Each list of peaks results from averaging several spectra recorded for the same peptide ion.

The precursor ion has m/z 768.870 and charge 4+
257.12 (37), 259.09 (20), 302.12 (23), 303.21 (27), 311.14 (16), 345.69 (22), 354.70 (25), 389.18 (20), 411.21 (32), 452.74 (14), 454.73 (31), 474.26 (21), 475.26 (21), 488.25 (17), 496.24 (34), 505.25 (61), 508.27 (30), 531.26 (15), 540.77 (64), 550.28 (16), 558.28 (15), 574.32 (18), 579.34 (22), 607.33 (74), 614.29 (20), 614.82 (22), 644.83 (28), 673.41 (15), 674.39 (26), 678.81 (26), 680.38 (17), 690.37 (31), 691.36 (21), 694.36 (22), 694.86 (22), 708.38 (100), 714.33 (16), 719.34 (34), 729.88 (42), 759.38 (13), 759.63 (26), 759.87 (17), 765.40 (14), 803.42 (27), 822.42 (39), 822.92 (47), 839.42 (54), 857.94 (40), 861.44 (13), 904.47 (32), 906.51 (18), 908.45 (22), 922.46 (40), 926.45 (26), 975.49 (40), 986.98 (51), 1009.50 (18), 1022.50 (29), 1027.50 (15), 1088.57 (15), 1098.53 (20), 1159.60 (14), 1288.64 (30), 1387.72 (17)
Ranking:
* RFGFVTMSTAEEAN[Deamidated]AAVEALN[Deamidated]GTEVGDRK: 99%
Chemical formula: C130H206N36O48S
Matched intensity: 47%
Cleavages seen: 15 of 28
Residues whose order the peaks leave open: R1-F4, N14-A16, V17-N21, G22-E24, G26-D27, R28-K29
Ion assignments:
- 259.09: EE internal
- 303.21: y2
- 345.69: b6-H2O++
- 411.21: b7-H2O++
- 454.73: b8-H2O++
- 475.26: y4
- 505.25: b9-H2O++
- 508.27: b4
- 540.77: b10-H2O++
- 574.32: y5
- 579.34: a5
- 607.33: b5
- 614.29: b11++
- 678.81: b12++
- 680.38: a6
- 690.37: b6-H2O
- 691.36: b6-H2O M+1
- 694.86: y13++
- 708.38: b6
- 714.33: b13++
- 839.42: b7
- 861.44: y8
- 908.45: b8-H2O
- 926.45: b8
- 1009.50: b9-H2O
- 1027.50: b9
- 1098.53: b10

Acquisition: The biological source of the sample is Zea mays. Fragmentation: CID.